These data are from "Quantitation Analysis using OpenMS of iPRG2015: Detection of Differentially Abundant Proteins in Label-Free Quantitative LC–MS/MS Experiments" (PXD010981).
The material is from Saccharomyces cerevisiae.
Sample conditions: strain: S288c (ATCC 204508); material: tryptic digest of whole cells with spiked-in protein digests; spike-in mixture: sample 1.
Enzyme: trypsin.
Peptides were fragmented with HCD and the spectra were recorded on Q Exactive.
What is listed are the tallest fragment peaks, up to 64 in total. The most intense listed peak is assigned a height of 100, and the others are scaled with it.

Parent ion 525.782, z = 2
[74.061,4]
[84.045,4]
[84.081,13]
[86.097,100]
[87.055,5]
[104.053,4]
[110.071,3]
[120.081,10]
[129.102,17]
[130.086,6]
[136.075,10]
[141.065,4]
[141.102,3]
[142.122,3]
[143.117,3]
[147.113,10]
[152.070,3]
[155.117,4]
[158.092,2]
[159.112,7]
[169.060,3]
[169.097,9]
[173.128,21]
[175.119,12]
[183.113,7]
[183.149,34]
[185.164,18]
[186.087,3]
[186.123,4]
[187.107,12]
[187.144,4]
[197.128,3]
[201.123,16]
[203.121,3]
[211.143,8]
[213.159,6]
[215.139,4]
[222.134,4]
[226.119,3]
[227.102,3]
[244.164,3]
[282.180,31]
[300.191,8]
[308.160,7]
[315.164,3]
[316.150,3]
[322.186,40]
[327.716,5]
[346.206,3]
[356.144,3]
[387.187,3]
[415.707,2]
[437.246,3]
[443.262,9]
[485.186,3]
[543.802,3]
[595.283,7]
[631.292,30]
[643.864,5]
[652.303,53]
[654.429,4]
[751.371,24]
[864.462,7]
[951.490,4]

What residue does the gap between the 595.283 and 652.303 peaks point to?
With a residue mass of 57.021, glycine (G) matches the gap of 57.020.

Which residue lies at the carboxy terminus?
Residue: arginine (R).

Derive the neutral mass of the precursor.
Neutral mass = 2 × (m/z − 1.00728) = 1049.549 Da.

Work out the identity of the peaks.
175.119 [y1]; 322.186 [y2]; 595.283 [y5]; 652.303 [y6]; 751.371 [y7]; 864.462 [y8]; 951.490 [y9]; 187.107 [b2]; 300.191 [b3]; 158.092 [y1-NH3]; 169.097 [b2-H2O]; 282.180 [b3-H2O]; 159.112 [a2]; 173.128 [int. SL-CO]; 183.113 [int. SL-H2O]; 185.164 [int. LV-CO]; 201.123 [int. SL]; 213.159 [int. LV]; 315.164 [int. VGGT]; 74.061 [immonium T]; 86.097 [immonium L/I]; 120.081 [immonium F]

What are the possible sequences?
VSLVGGTDFR
How sure: 99%